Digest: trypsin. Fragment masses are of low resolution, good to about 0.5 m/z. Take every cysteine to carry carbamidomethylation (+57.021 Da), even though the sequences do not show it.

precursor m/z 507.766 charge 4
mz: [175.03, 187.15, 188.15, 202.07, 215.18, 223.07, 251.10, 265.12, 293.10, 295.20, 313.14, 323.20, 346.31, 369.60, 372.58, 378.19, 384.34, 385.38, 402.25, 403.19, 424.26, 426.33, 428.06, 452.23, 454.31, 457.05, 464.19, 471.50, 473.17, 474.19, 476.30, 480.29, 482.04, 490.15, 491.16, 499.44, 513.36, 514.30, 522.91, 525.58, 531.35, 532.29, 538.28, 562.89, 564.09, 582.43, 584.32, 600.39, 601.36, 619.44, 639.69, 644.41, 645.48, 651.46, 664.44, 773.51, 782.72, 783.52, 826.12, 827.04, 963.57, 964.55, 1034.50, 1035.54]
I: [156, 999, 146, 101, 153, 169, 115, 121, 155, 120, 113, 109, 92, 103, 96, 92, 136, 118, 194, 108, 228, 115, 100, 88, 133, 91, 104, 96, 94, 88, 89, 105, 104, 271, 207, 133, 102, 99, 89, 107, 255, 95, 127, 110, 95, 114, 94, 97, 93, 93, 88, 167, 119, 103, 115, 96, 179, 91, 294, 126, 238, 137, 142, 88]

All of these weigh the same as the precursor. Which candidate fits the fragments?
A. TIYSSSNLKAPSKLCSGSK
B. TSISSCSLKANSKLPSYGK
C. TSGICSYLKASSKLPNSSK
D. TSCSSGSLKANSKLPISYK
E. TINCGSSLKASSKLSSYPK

A, that is, TIYSSSNLKAPSKLCSGSK.

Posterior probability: 0.99
Labelled peaks: {"a2": 187.15, "b2": 215.18, "y4 or b3": 378.19, "y5": 538.28, "y6": 651.46, "y15++": 782.72, "y16++ or b15++": 826.12, "y9": 963.57, "y9 isotope": 964.55, "y10": 1034.50, "y10 isotope": 1035.54}